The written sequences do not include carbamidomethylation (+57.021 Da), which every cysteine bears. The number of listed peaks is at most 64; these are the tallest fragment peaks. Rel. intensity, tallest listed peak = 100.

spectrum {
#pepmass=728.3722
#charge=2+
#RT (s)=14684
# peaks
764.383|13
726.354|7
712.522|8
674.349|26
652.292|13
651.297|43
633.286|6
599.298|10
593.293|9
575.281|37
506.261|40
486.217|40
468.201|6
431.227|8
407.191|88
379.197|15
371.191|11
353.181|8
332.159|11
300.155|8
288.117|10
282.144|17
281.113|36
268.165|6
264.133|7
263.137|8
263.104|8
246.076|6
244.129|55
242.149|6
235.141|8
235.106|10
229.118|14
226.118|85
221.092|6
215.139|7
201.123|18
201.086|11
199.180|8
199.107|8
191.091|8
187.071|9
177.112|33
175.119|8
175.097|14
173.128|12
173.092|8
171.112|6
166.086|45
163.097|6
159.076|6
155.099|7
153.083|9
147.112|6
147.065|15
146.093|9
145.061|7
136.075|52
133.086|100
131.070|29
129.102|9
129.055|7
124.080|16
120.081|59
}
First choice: [Carbamyl]-TVYVSVLPTTADF [probable]
Calculated mass: 1454.7293 Da | Error: +0.4 ppm | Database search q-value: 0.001 | Neutral mass: 1454.730 Da | Stretches of unproven order: P8-A11
Peaks accounted for: 166.086 is y1+ | 281.113 is y2+ | 651.297 is y6+ | 764.383 is y7+ | 145.061 is b1+ | 244.129 is b2+ | 407.191 is b3+ | 506.261 is b4+ | 593.293 is b5+ | 263.104 is y2-H2O+ | 633.286 is y6-H2O+ | 226.118 is b2-H2O+ | 575.281 is b5-H2O+ | 674.349 is b6-H2O+ | 379.197 is a3+ | 159.076 is int(AD-CO) | 171.112 is int(PT-CO) | 173.092 is int(TA) | 187.071 is int(AD) | 199.107 is int(PT) | 235.141 is int(VY-CO) | 263.137 is int(VY) | 282.144 is int(PTT-H2O) | 288.117 is int(TAD) | 300.155 is int(PTT) | 371.191 is int(PTTA) | 486.217 is int(PTTAD) | 120.081 is imm F | 136.075 is imm Y

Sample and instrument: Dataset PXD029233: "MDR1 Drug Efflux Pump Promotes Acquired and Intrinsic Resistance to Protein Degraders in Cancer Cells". This one is from Homo sapiens. Digested with trypsin. Fragmentation was done with HCD.